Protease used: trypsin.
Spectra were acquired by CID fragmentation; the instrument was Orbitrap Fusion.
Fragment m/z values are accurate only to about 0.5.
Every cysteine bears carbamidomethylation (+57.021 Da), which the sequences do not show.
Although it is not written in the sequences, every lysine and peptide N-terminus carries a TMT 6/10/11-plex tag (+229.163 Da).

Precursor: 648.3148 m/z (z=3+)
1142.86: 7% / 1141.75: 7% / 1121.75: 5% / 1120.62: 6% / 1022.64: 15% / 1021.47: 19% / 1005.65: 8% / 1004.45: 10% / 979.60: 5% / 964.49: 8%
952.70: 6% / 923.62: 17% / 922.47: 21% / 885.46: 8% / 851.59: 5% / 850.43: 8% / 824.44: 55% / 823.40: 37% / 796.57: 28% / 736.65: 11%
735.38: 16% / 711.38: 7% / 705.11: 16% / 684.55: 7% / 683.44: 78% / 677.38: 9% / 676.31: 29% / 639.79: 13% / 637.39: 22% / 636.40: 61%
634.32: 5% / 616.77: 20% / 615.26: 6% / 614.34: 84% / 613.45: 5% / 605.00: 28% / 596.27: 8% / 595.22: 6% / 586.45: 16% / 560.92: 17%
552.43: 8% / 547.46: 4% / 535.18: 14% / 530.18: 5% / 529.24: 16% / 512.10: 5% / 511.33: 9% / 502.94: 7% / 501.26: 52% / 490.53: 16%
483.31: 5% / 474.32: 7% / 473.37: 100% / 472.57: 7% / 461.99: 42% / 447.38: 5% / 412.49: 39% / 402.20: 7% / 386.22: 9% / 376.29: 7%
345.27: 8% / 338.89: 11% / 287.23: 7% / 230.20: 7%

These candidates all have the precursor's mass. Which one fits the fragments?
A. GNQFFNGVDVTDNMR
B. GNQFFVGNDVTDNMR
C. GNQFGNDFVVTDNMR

The answer is B.

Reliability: high
Labelled peaks:
287.23  b1
338.89  b4++
402.20  y3-H2O
461.99  b6++
490.53  b7++
501.26  a3
511.33  y9++ or b3-H2O
529.24  b3
530.18  b3 M+1
535.18  y4
547.46  b8++
560.92  y10++
596.27  b9-H2O++ or b9-NH3++
605.00  b9++
634.32  y11++
636.40  y5
637.39  y5 M+1
676.31  b4
677.38  b4 M+1
705.11  b11++
735.38  y6
823.40  b5
850.43  y7
851.59  y7 M+1
922.47  b6
964.49  y8
979.60  b7
1021.47  y9
1022.64  y9 M+1
1120.62  y10
1121.75  y10 M+1